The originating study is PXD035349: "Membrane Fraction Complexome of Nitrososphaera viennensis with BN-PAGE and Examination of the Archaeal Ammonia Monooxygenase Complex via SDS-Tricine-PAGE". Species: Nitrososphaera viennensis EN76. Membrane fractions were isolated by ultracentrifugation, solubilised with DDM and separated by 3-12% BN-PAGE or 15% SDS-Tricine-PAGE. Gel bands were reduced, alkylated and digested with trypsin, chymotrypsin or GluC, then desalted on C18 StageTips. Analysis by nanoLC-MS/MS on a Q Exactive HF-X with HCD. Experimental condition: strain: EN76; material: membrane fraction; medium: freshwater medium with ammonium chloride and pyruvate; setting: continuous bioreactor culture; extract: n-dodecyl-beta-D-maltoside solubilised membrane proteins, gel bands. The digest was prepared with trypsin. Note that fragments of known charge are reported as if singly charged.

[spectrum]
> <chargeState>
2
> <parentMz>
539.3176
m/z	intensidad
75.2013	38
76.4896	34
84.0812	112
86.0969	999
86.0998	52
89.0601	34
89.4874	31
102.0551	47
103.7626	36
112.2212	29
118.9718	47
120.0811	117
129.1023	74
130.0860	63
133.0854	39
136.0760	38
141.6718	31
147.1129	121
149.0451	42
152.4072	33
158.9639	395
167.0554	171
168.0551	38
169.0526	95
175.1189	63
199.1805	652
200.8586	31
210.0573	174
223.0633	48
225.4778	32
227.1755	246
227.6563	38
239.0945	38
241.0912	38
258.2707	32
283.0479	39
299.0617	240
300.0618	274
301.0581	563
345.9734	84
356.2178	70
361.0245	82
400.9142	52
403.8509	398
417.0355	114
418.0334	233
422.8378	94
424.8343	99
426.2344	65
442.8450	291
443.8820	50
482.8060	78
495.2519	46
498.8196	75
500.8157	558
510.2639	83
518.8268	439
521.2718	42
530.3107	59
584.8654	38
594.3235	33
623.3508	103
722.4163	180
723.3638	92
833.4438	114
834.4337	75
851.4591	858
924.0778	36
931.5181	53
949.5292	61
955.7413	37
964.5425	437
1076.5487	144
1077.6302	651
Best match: unknown